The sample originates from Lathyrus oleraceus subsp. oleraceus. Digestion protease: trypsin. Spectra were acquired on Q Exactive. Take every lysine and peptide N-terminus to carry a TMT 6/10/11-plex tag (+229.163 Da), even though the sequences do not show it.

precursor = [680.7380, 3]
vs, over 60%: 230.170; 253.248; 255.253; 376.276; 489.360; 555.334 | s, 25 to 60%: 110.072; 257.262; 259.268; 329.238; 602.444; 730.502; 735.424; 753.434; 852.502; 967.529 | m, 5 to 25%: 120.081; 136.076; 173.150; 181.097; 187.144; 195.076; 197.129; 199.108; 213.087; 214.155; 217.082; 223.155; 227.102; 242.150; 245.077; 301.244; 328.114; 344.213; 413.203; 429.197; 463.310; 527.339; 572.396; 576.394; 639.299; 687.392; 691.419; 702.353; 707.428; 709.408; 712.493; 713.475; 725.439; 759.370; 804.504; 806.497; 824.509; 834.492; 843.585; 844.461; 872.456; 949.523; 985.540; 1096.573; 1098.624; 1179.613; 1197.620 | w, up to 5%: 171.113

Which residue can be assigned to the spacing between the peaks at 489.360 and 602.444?
The match is leucine or isoleucine (L/I): gap 113.084, residue mass 113.084.

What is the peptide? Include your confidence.
VPEPTVDETIQILK - 99%

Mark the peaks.
ion	m/z
y2	489.360
y1	376.276
b3	555.334
cleaved tag	230.170
b1	329.238
b5-H2O	735.424
b5	753.434
y3	602.444
y4	730.502
b6	852.502
b7	967.529
b9-H2O	1179.613
internal PTVD	413.203
y4-NH3	713.475
a1	301.244
y4-H2O	712.493
b6-H2O	834.492
b7-H2O	949.523
b8	1096.573
internal DE	245.077
b9	1197.620
internal IQ	242.150
a3	527.339
internal IQ-CO	214.155
internal PT-H2O	181.097
internal DE-CO	217.082
internal PT	199.108
y5	843.585
a6	824.509
internal PE	227.102
internal PEPTVD	639.299
a5	725.439
internal PT-CO	171.113
Another precursor seems to contribute: LEDDGILLHIDLSK (3+), giving y2 463.310, y3 576.394, y4 691.419, b4 702.353, b5 759.370, y5 804.504, b6 872.456, b7 985.540, b8 1098.624